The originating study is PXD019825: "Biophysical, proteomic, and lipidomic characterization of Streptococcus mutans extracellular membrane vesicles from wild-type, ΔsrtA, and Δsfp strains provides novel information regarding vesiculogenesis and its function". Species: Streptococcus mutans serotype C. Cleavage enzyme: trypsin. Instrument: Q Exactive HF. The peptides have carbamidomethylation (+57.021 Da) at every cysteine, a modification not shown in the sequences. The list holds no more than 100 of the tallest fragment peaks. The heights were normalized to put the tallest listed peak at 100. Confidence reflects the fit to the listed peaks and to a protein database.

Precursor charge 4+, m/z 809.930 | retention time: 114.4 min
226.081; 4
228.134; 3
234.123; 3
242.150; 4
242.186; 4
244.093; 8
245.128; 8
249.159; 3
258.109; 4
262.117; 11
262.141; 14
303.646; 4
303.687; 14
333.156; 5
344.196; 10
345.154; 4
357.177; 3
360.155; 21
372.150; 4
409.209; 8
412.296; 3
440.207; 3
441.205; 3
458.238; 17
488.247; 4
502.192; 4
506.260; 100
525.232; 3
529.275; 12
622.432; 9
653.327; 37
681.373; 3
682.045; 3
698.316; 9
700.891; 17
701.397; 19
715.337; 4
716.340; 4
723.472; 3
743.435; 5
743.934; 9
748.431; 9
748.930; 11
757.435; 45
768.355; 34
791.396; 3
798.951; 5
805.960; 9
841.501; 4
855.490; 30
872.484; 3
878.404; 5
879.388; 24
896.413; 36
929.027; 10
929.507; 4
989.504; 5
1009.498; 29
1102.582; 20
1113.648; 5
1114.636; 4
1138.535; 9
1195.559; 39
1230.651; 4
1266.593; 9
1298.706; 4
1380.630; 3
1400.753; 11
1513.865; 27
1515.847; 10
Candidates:
- IGIKPITKFDASEIPVFNAGEIQDFPFDK (0.99)
PTMs: none; Calculated monoisotopic mass: 3235.6805 Da; Share of listed intensity explained: 83%; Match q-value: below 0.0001; Species: Streptococcus mutans; Observed mass: 3235.691 Da; Residues whose order the peaks leave open: I1-K4, P5-I6, K8-D10, A11-E13, D28-K29
Fragment annotation:
m/z 234.123: FN-CO internal
m/z 242.150: IQ internal
m/z 242.186: IK internal
m/z 244.093: QD internal
m/z 245.128: FP internal
m/z 258.109: AGE internal
m/z 262.117: FN internal
m/z 262.141: y2
m/z 333.156: FNA internal
m/z 344.196: PVF internal
m/z 357.177: IQD internal
m/z 360.155: DFP internal
m/z 372.150: NAGE internal
m/z 409.209: y3
m/z 412.296: b4
m/z 458.238: PVFN internal
m/z 488.247: y4-H2O
m/z 506.260: y4
m/z 529.275: PVFNA internal
m/z 622.432: b6
m/z 653.327: y5
m/z 681.373: b19^3
m/z 700.891: b13^2
m/z 701.397: b13^2+i
m/z 723.472: b7
m/z 748.431: b14-H2O^2
m/z 748.930: b14-NH3^2
m/z 757.435: b14^2
m/z 768.355: y6
m/z 805.960: b15^2
m/z 855.490: b16^2
m/z 878.404: y7-H2O
m/z 879.388: y7-NH3
m/z 896.413: y7
m/z 929.027: b17^2
m/z 1009.498: y8
m/z 1113.648: b10
m/z 1138.535: y9
m/z 1195.559: y10
m/z 1266.593: y11
m/z 1380.630: y12
m/z 1400.753: b13
m/z 1513.865: b14